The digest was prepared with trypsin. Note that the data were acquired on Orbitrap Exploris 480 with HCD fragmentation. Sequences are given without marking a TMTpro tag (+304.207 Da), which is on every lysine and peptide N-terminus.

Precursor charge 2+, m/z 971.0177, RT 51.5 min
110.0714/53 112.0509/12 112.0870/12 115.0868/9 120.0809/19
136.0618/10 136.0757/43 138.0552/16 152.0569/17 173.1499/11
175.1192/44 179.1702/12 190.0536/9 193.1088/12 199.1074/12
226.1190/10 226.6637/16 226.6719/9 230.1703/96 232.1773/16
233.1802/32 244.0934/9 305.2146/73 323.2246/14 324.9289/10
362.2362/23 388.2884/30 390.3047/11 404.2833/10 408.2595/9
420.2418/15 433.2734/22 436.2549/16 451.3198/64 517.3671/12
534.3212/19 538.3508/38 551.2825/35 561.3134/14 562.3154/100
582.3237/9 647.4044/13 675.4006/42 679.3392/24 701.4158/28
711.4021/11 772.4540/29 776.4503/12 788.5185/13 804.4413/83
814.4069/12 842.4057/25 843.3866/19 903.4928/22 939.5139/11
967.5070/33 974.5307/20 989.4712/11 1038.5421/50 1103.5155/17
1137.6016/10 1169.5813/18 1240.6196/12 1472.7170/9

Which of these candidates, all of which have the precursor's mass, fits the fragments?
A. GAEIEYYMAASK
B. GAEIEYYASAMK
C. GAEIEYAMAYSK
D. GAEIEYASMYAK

Candidate C.

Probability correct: 0.99
What each peak is: 136.0757 is imm(Y), 305.2146 is intact tag, 362.2362 is b1, 433.2734 is b2, 451.3198 is y1, 534.3212 is a3, 538.3508 is y2, 562.3154 is b3, 647.4044 is a4, 675.4006 is b4, 701.4158 is y3, 772.4540 is y4, 776.4503 is a5, 804.4413 is b5, 903.4928 is y5, 939.5139 is a6, 967.5070 is b6, 974.5307 is y6, 1038.5421 is b7, 1137.6016 is y7, 1169.5813 is b8, 1240.6196 is b9, 1472.7170 is b11-H2O